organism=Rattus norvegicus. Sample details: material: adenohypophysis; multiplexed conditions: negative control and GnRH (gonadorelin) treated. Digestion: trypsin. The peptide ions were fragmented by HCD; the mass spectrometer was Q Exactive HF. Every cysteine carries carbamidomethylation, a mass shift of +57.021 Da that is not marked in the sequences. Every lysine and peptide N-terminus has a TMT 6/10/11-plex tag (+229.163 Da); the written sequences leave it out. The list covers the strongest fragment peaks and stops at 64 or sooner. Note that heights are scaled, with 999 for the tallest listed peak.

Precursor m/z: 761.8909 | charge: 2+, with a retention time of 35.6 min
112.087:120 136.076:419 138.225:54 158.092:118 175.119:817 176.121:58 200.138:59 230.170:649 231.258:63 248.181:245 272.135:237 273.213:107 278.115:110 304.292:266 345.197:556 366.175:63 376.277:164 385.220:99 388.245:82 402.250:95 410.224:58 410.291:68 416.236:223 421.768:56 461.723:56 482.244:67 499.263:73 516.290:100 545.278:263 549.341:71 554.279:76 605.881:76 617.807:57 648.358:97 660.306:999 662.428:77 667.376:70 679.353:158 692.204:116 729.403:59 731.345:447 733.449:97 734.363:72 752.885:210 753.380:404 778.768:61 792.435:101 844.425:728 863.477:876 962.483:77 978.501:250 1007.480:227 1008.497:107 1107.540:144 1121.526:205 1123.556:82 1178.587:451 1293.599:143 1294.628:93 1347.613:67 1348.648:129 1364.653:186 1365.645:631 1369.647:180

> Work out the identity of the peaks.
* 112.087 = R-NH3 immonium
* 136.076 = Y immonium
* 158.092 = y1-NH3
* 175.119 = y1
* 176.121 = y1 M+1
* 230.170 = intact tag
* 272.135 = y2-NH3
* 278.115 = internal-YN
* 345.197 = b1
* 385.220 = y3-NH3
* 388.245 = a2
* 402.250 = y3
* 416.236 = b2
* 499.263 = y4-NH3
* 516.290 = y4
* 545.278 = b3
* 554.279 = y9²⁺
* 660.306 = b4
* 679.353 = y5
* 731.345 = b5
* 752.885 = precursor-H2O²⁺
* 753.380 = precursor-NH3²⁺
* 792.435 = y6
* 844.425 = b6
* 863.477 = y7
* 978.501 = y8
* 1007.480 = b7
* 1107.540 = y9
* 1121.526 = b8
* 1178.587 = y10
* 1348.648 = b10

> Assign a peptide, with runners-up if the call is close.
DAEDALYNLNR
Chance of being right: 99%
Also possible: n/a

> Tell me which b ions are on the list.
b1, b2, b3, b4, b5, b6, b7, b8 and b10.

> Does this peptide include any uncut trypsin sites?
Zero.

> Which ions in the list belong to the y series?
y1, y3, y4, y5, y6, y7, y8, y9 and y10.